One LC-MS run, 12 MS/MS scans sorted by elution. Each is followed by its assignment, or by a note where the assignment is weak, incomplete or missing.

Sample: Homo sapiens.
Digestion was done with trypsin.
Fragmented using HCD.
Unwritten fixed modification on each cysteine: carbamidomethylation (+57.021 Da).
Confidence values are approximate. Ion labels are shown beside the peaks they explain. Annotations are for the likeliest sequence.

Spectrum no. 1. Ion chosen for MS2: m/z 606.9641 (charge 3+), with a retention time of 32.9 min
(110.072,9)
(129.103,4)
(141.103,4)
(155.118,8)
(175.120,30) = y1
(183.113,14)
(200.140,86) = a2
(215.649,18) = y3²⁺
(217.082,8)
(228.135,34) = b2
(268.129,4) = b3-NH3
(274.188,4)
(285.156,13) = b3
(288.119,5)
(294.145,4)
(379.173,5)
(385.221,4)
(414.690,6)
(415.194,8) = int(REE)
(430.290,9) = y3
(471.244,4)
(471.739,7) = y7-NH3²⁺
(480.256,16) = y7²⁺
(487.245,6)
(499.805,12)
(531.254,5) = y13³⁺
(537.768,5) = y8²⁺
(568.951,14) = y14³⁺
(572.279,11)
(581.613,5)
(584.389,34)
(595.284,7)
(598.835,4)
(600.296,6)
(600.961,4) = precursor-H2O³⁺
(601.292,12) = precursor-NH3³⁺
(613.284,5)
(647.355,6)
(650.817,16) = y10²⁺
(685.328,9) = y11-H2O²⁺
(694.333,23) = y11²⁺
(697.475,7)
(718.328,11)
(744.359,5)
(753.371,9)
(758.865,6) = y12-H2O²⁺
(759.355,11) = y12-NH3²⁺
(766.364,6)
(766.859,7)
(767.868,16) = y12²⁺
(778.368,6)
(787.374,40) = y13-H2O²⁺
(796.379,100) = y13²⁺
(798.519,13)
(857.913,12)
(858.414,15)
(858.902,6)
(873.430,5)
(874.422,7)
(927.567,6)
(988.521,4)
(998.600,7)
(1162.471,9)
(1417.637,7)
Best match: NLGFSPEDREEN[Deamidated]VRR
Confidence in the match: 0.99
Chemical formula: C75H119N25O28
Precursor mass error: +2.7 ppm
Taxon: Homo sapiens
Measured neutral mass: 1817.870 Da

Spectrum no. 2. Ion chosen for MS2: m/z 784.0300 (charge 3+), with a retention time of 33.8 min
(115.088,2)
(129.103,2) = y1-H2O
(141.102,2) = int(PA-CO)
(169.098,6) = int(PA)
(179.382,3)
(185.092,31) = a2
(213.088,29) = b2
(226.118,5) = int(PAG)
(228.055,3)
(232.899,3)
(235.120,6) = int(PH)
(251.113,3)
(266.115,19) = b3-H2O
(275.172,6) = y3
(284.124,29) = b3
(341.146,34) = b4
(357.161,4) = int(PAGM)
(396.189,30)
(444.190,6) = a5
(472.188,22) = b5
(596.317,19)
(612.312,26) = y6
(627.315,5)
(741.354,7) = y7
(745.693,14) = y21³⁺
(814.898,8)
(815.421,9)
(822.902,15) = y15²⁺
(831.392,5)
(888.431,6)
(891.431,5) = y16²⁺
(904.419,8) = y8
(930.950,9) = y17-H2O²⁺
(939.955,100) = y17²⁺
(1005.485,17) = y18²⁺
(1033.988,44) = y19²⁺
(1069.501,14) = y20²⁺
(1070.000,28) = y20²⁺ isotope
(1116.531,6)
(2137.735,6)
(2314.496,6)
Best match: DPAGMPHPETGKDLYEPSH[Oxidation]GAK
Confidence in the match: 0.55
Not ruled out: DPAGMPHPETGKDLYEP[Oxidation]SHGAK, probability 0.20; DPAGMPH[Oxidation]PETGKDLYEPSHGAK, probability 0.10; something unlisted, probability 0.15
Taxon: Homo sapiens
Measured neutral mass: 2349.068 Da

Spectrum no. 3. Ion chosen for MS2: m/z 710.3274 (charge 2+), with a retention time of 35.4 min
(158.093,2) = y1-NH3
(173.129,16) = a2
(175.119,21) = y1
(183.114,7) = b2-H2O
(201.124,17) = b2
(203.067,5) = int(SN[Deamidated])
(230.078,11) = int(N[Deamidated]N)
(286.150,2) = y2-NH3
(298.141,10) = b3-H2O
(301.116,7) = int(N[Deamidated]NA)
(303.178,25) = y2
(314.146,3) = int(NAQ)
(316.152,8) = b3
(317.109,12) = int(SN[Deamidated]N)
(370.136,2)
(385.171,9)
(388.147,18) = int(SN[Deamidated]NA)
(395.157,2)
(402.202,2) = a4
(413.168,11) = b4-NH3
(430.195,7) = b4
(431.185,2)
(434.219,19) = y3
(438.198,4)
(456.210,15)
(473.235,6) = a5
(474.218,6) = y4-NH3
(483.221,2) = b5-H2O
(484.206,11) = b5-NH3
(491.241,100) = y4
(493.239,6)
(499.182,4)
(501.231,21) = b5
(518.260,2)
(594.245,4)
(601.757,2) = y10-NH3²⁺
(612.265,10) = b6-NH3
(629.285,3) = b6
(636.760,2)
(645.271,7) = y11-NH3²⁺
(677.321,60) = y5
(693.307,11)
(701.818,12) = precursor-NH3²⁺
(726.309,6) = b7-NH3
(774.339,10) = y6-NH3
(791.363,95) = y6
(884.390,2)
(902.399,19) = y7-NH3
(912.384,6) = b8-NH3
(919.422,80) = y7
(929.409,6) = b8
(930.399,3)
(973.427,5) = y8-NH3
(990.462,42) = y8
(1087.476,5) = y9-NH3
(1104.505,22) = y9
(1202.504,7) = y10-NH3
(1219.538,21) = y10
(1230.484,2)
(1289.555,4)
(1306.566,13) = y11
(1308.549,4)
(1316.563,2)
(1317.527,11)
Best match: LSN[Deamidated]NAQNWGMQR
Confidence in the match: 0.99
Chemical formula: C58H90N20O20S
Precursor mass error: +2.9 ppm
Taxon: Homo sapiens
Measured neutral mass: 1418.640 Da

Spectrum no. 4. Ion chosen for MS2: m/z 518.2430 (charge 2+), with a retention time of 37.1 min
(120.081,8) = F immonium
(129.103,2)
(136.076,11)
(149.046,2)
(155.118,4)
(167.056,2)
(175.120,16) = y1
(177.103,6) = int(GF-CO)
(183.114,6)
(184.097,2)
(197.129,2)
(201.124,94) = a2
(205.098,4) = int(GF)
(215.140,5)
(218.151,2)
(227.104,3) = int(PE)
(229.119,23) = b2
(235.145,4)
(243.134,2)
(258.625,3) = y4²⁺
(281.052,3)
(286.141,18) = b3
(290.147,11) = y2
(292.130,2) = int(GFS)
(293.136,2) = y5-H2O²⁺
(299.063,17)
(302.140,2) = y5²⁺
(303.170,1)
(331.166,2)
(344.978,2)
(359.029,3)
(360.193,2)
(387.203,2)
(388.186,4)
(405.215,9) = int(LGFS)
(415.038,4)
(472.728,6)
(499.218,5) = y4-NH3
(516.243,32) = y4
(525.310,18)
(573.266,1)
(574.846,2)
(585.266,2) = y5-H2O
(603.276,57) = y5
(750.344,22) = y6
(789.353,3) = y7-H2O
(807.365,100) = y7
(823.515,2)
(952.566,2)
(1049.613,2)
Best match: N[Deamidated]LGFSPEDR
Confidence in the match: 0.99
Chemical formula: C44H66N12O17
Precursor mass error: +4.4 ppm
Taxon: Homo sapiens
Measured neutral mass: 1034.471 Da

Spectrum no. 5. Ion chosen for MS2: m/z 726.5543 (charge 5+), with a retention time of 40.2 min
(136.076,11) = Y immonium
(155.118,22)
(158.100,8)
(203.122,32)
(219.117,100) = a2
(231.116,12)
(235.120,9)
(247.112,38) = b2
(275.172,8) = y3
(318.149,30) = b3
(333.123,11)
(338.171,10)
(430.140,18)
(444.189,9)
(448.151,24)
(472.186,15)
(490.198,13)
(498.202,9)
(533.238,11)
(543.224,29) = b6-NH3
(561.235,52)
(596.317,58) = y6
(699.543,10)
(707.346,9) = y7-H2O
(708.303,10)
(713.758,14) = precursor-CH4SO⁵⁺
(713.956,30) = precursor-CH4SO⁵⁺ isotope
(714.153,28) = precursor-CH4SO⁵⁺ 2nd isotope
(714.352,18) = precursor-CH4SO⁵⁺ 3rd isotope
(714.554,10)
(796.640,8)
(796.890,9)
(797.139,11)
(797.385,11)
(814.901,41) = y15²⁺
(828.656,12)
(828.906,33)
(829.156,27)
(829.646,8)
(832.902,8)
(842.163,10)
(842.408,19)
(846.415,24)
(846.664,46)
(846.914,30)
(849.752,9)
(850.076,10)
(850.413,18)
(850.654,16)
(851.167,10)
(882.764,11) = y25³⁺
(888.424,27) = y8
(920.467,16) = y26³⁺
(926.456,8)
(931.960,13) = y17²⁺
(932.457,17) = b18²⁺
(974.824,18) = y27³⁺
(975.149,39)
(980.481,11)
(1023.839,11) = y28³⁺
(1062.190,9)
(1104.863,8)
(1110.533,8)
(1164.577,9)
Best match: M[Oxidation]VAGANFYIVGRDPAGMPHPETGKDLYEPSHGAK
Confidence in the match: 0.85
Not ruled out: something unlisted, probability 0.15
Chemical formula: C160H242N44O49S2
Precursor mass error: +3.1 ppm
Taxon: Homo sapiens
Measured neutral mass: 3627.735 Da

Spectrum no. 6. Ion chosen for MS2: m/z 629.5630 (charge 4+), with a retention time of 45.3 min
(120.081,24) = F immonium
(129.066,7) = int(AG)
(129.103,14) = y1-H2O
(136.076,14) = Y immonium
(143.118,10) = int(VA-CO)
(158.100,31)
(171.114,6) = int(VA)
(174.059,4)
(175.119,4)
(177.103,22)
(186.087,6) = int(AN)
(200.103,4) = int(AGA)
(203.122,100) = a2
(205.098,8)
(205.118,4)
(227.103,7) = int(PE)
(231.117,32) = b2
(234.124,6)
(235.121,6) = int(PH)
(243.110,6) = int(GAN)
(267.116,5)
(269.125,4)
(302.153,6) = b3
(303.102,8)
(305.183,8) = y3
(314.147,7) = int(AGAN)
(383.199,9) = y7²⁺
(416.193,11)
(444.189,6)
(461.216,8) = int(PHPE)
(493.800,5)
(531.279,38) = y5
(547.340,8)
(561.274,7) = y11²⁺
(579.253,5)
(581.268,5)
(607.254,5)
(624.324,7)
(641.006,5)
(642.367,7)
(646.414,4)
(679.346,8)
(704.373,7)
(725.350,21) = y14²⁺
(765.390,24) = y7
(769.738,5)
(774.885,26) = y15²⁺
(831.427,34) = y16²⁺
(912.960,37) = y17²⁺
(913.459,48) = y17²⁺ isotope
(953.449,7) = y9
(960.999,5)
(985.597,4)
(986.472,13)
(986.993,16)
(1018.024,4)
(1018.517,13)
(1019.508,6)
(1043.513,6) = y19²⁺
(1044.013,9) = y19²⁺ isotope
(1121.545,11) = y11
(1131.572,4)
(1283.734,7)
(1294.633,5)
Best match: MVAGANFYIVGRDPAGMPHPETGK
Confidence in the match: 0.99
Chemical formula: C111H171N31O32S2
Precursor mass error: +3.2 ppm
Taxon: Homo sapiens
Measured neutral mass: 2514.223 Da

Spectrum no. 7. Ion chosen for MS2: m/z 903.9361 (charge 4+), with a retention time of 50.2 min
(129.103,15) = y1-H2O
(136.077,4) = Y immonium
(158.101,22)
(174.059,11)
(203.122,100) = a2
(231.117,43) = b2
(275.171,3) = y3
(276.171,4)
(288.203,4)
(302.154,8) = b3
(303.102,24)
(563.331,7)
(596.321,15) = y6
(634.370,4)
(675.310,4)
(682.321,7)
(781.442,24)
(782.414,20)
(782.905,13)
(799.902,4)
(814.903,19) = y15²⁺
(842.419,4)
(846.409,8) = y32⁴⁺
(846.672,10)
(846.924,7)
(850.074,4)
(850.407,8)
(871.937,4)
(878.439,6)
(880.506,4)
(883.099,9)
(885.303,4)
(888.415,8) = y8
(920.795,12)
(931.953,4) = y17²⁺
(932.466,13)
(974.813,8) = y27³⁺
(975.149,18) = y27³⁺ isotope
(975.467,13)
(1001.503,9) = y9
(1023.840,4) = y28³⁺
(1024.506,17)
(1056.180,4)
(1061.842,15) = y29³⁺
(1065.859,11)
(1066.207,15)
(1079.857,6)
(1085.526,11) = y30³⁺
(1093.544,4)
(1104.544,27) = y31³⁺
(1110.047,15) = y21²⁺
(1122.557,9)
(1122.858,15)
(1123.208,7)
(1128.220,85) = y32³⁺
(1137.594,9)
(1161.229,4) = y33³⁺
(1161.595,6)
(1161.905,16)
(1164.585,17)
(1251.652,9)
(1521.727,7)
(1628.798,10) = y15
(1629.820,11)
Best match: MVAGANFYIVGRDPAGMPHPETGKDLYEPSHGAK
Confidence in the match: 0.90
Chemical formula: C160H242N44O48S2
Precursor mass error: -3.8 ppm
Taxon: Homo sapiens
Measured neutral mass: 3611.715 Da

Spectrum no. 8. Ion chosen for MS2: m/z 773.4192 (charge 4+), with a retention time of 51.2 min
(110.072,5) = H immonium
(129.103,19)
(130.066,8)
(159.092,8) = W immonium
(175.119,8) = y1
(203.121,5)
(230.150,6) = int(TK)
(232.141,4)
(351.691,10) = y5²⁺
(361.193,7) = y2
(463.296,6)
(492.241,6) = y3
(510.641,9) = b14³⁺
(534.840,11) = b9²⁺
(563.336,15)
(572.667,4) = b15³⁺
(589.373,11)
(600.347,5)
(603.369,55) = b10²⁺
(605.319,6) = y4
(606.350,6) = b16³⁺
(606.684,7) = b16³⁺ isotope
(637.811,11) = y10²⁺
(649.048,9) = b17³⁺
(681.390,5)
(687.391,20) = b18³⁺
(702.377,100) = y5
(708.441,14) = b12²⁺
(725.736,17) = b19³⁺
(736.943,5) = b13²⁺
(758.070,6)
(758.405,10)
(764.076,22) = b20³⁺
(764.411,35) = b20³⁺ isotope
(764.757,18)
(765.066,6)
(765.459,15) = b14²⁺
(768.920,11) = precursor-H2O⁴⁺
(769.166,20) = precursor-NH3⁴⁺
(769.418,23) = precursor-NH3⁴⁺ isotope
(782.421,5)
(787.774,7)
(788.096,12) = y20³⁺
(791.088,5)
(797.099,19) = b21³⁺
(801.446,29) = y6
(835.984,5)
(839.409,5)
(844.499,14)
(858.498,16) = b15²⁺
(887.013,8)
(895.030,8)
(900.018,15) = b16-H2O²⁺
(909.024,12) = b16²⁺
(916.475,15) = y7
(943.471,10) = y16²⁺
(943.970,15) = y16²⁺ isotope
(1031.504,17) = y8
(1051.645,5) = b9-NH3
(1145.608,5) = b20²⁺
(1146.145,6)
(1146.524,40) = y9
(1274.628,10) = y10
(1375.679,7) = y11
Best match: GYRRPVLLLHPLGGWTKDDDVPLMWR
Confidence in the match: 0.99
Chemical formula: C143H220N40O35S
Precursor mass error: +3.0 ppm
Taxon: Homo sapiens
Measured neutral mass: 3089.648 Da

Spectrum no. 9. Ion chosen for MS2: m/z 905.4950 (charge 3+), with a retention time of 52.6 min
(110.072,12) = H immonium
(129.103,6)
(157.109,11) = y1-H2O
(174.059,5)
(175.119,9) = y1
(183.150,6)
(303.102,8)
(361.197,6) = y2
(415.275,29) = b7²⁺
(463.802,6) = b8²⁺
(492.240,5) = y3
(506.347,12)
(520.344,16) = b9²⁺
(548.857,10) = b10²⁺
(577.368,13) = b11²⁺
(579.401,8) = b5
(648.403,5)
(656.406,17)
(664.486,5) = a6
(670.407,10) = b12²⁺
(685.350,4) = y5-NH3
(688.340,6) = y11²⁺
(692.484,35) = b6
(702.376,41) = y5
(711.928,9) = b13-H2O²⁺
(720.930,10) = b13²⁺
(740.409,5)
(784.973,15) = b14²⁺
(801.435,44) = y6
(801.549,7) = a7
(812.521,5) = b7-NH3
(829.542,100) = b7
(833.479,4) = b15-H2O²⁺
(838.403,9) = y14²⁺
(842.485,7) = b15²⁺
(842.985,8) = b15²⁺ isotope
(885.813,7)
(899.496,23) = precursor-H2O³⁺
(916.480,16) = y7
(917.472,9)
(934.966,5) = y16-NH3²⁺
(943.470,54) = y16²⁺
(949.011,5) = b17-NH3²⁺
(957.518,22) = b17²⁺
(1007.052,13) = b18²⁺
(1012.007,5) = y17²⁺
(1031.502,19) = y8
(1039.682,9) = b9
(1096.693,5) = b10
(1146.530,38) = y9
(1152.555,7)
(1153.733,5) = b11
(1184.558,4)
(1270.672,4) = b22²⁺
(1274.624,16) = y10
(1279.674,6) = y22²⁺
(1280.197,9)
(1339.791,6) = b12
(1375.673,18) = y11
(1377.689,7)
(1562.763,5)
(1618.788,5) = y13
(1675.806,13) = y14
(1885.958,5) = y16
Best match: RPVLLLHPLGGWTKDDDVPLMWR
Confidence in the match: 0.99
Chemical formula: C126H196N34O31S
Precursor mass error: +3.9 ppm
Taxon: Homo sapiens
Measured neutral mass: 2713.463 Da

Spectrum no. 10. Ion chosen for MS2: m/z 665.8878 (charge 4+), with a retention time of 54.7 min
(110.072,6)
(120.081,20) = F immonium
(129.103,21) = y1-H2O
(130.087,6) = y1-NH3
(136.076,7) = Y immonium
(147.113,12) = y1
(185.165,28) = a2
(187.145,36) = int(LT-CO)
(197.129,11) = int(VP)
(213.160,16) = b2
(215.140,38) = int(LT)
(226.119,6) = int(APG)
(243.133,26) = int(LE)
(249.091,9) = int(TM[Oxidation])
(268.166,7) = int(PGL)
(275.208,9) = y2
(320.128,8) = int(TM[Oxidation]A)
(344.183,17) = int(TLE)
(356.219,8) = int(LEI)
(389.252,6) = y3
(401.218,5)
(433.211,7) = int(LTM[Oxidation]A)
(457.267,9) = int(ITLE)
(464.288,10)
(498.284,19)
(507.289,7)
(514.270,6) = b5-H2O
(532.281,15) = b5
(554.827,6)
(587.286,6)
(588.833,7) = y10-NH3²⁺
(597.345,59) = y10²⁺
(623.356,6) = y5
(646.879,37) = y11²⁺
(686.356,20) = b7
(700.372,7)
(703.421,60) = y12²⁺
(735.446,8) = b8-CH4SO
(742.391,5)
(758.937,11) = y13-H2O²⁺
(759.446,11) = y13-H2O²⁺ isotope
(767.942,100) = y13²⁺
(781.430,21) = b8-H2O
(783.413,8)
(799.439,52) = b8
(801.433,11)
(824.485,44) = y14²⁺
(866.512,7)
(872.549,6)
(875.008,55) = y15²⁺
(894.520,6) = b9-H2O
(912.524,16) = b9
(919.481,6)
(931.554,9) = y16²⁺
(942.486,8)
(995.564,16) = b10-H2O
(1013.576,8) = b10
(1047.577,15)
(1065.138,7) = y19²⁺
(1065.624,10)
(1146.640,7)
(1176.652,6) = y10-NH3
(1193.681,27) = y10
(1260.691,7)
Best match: VLTM[Oxidation]APGLITLEIVPFRVAAYNKK
Confidence in the match: 0.99
Chemical formula: C124H206N30O32S
Precursor mass error: +3.2 ppm
Taxon: Homo sapiens
Measured neutral mass: 2659.522 Da

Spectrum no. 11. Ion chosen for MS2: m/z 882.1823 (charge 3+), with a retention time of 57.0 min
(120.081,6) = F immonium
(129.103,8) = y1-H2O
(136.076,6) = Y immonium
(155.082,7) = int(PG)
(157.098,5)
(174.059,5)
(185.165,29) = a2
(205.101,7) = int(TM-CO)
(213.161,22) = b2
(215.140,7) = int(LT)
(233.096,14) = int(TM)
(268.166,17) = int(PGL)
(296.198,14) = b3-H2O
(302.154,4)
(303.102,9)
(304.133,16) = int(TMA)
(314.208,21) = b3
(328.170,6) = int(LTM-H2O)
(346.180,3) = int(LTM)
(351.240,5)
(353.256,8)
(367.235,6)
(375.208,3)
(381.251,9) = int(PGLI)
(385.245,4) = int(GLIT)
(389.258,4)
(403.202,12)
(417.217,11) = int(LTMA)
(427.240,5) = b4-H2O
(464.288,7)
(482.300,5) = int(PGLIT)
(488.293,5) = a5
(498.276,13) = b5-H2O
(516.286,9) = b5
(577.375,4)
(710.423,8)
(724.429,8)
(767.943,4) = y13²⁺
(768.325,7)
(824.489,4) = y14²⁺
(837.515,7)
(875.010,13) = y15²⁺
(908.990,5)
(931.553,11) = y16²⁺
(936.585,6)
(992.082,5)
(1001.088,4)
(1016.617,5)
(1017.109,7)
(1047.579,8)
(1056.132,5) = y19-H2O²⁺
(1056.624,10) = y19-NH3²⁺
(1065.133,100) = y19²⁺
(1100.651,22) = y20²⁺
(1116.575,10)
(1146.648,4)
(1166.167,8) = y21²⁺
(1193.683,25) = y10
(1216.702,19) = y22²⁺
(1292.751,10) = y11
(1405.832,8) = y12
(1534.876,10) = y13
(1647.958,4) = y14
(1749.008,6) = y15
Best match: VLTMAPGLITLEIVPFRVAAYNKK
Confidence in the match: 0.99
Chemical formula: C124H206N30O31S
Precursor mass error: +2.4 ppm
Taxon: Homo sapiens
Measured neutral mass: 2643.525 Da

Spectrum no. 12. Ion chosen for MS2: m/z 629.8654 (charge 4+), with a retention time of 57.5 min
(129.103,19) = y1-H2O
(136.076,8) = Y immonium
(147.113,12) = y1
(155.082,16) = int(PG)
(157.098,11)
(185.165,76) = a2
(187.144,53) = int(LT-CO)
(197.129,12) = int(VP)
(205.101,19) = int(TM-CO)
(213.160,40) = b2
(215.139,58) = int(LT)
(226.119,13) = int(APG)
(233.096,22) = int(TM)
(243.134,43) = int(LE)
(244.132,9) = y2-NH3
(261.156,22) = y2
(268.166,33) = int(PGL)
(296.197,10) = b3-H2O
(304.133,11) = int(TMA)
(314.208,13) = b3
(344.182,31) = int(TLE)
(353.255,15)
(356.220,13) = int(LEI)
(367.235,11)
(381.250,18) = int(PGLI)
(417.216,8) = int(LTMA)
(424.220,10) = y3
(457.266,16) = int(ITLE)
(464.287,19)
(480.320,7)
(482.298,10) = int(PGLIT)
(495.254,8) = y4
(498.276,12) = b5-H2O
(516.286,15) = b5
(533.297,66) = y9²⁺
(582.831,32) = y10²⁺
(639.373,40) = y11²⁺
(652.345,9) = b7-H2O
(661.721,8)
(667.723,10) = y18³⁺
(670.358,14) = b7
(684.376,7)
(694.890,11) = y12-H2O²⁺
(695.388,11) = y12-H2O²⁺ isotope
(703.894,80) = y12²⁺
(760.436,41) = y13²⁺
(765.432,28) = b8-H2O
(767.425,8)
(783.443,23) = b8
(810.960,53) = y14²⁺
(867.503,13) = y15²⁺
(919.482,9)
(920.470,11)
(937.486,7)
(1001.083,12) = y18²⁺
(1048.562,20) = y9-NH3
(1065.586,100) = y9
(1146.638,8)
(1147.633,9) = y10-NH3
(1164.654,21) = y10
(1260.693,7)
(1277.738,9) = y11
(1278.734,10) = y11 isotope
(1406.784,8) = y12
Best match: VLTMAPGLITLEIVPFRVAAYNK
Confidence in the match: 0.99
Chemical formula: C118H194N28O30S
Precursor mass error: +3.5 ppm
Taxon: Homo sapiens
Measured neutral mass: 2515.432 Da